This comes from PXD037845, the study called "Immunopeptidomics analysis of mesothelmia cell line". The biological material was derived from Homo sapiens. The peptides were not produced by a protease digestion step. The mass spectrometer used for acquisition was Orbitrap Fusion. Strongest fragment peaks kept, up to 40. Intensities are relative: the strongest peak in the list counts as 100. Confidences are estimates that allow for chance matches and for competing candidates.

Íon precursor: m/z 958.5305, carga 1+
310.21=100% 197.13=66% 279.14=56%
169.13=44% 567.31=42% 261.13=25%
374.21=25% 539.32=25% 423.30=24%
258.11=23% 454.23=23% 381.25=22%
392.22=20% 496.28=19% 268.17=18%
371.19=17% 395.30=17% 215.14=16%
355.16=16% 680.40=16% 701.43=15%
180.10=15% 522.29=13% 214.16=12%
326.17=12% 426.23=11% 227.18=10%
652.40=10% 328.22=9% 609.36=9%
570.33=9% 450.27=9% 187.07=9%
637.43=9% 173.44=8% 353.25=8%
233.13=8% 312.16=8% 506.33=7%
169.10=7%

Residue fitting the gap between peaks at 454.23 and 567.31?
Between the peaks lies a gap of 113.08, matching leucine or isoleucine (L/I), for which the residue mass is 113.08.

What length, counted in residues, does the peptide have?
Length: 9 residues.

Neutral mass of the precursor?
957.523 Da; that is (m/z − 1.00728) times 1.

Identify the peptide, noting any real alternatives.
1) GEAPVLIM(+15.99)I	0.99

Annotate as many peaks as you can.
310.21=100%[PVL internal] 197.13=66%[none] 279.14=56%[y2]
169.13=44%[none] 567.31=42%[b6] 261.13=25%[y2-H2O]
374.21=25%[y3-H2O] 539.32=25%[a6] 423.30=24%[PVLI internal]
258.11=23%[b3] 454.23=23%[b5] 381.25=22%[APVL internal]
392.22=20%[y3] 496.28=19%[none] 268.17=18%[APV internal]
371.19=17%[none] 395.30=17%[none] 215.14=16%[y2-CH4SO]
355.16=16%[b4] 680.40=16%[b7] 701.43=15%[y6]
180.10=15%[none] 522.29=13%[none] 214.16=12%[none]
326.17=12%[none] 426.23=11%[a5] 227.18=10%[none]
652.40=10%[a7] 328.22=9%[y3-CH4SO] 609.36=9%[none]
570.33=9%[PVLIM(+15.99) internal] 450.27=9%[none] 187.07=9%[b2]
637.43=9%[y6-CH4SO] 173.44=8%[none] 353.25=8%[none]
233.13=8%[none] 312.16=8%[none] 506.33=7%[none]
169.10=7%[none]

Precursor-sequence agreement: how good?
The m/z calculates to 958.5278, so the error is +2.8 ppm.